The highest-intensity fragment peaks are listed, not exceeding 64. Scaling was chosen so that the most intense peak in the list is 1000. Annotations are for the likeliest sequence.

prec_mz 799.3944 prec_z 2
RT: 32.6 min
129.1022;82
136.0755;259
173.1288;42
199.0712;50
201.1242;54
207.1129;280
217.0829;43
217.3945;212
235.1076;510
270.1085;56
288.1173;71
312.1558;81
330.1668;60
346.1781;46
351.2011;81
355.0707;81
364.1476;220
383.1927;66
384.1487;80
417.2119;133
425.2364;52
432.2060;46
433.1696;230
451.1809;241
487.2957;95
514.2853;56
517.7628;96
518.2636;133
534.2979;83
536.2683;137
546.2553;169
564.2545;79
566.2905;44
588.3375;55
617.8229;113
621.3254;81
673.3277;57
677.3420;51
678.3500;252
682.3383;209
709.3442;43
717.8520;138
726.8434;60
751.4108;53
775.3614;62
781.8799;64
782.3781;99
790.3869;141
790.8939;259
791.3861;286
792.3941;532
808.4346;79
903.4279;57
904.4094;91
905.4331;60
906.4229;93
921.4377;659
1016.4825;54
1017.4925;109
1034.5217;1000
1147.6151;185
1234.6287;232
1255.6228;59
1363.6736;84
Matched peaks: {"y5": 534.2979, "y6": 621.3254, "y7": 678.3500, "y8": 792.3941, "y9": 921.4377, "y10": 1034.5217, "y10^2": 517.7628, "y11": 1147.6151, "y12": 1234.6287, "y12^2": 617.8229, "y13": 1363.6736, "y13^2": 682.3383, "y14^2": 717.8520, "b2": 235.1076, "b3": 364.1476, "b4": 451.1809, "b6": 677.3420, "y1-18": 129.1022, "y8-17": 775.3614, "y9-18": 903.4279, "y9-17": 904.4094, "y10-17": 1017.4925, "y13-18^2": 673.3277, "y14-17^2": 709.3442, "b4-18": 433.1696, "b5-18": 546.2553, "a2": 207.1129, "parent-18^2": 790.3869, "parent-17^2": 790.8939, "internal-SI-28": 173.1288, "internal-ES-18": 199.0712, "internal-SI": 201.1242, "internal-ES": 217.0829, "internal-AES-18": 270.1085, "internal-AES": 288.1173, "internal-ESI-18": 312.1558, "internal-ESI": 330.1668, "imm(Y)": 136.0755}
Sequences that fit: {"YAESILENGSSSGRK": "99%"}
Modified residues: none | Mass error: -0.1 ppm | Intensity explained: 75% | Bonds covered: 10 of 14 | Source protein: HECT domain E3 ubiquitin protein ligase 4 (Hectd4, E9Q2E4) | Taxon: Mus musculus | Measured neutral mass: 1596.774 Da

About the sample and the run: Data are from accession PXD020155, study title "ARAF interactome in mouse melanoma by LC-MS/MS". Sample origin: Mus musculus. Proteins were cut into peptides with trypsin. How were the spectra acquired? On Q Exactive HF-X, using HCD.